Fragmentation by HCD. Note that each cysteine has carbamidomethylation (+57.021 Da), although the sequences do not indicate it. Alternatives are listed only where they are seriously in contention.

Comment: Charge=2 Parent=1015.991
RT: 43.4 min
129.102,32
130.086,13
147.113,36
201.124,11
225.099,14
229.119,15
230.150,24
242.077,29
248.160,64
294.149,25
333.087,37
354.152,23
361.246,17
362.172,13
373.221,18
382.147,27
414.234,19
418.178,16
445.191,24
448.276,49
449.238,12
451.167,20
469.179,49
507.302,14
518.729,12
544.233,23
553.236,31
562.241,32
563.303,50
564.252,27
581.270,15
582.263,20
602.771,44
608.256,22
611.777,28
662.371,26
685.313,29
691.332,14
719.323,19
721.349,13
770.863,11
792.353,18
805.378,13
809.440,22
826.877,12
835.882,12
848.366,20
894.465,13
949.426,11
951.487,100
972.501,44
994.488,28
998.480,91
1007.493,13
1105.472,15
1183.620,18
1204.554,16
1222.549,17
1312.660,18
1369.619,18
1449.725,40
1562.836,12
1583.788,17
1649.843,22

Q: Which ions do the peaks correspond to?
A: 147.113 -> y1 +K, 248.160 -> y2 +T, 361.246 -> y3 +L, 448.276 -> y4 +S, 563.303 -> y5 +D, 662.371 -> y6 +V, 809.440 -> y7 +F, 1183.620 -> y11, 1312.660 -> y12 +E, 1449.725 -> y13 +H, 1649.843 -> y15 +SL, 382.147 -> b3 +(carb)-SNH, 469.179 -> b4 +S, 582.263 -> b5 +L, 719.323 -> b6 +H, 848.366 -> b7 +E, 518.729 -> b9^2 +TS, 562.241 -> b10^2 +S, 1222.549 -> b11 +V, 611.777 -> b11^2, 1369.619 -> b12 +F, 685.313 -> b12^2, 792.353 -> b14^2 +VD, 835.882 -> b15^2 +S, 129.102 -> y1-18, 130.086 -> y1-17, 230.150 -> y2-18, 451.167 -> b4-18, 564.252 -> b5-18, 1105.472 -> b10-18, 553.236 -> b10-18^2, 602.771 -> b11-18^2, 826.877 -> b15-18^2, 354.152 -> a3, 691.332 -> a6, 201.124 -> internal SL, 225.099 -> internal HS, 362.172 -> internal FVD

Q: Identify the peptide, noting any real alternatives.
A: (carb)-SNHSLHETSSVFVDSLTK
Estimated confidence: confident, 99%

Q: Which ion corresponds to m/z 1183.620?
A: At m/z 1183.620: y11, corresponding to the last 11 residues (TSSVFVDSLTK), charge 1+.

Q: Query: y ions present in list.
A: y1, y2, y3, y4, y5, y6, y7, y11, y12, y13 and y15.